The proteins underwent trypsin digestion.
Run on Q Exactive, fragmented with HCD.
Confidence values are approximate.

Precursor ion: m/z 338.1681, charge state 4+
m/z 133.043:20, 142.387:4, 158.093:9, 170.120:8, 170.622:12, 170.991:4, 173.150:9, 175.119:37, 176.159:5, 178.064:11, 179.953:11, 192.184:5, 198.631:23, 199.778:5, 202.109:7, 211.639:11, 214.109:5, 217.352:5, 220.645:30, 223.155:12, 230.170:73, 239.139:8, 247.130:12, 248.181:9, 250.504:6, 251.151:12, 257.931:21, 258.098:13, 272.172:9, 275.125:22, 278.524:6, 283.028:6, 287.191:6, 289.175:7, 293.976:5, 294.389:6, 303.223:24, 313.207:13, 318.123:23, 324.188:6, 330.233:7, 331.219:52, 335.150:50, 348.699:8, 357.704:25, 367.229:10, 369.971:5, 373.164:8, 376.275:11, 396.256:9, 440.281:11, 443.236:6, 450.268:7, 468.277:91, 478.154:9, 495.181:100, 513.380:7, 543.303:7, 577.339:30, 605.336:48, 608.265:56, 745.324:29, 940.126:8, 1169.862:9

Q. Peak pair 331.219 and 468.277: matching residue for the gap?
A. A residue mass of 137.059, that of histidine (H), matches the observed gap of 137.058.

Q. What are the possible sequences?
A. (+229.16)-THHHLC(+57.02)C(+57.02)R 99%

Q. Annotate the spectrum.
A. y3 (495.181), b2 (468.277), tag ion (230.170), y4 (608.265), b1 (331.219), y2 (335.150), b3 (605.336), y1 (175.119), a3 (577.339), y5 (745.324), a1 (303.223), y2-NH3 (318.123), int HH (275.125), imm C(cam) (133.043), int HH-CO (247.130), int HL (251.151), int HL-CO (223.155), a2 (440.281), y3-NH3 (478.154), y1-NH3 (158.093), y5^2+ (373.164), b2-H2O (450.268)

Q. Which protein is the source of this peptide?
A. Extracellular matrix protein 1 (ECM1, Q16610), residues 378 to 385.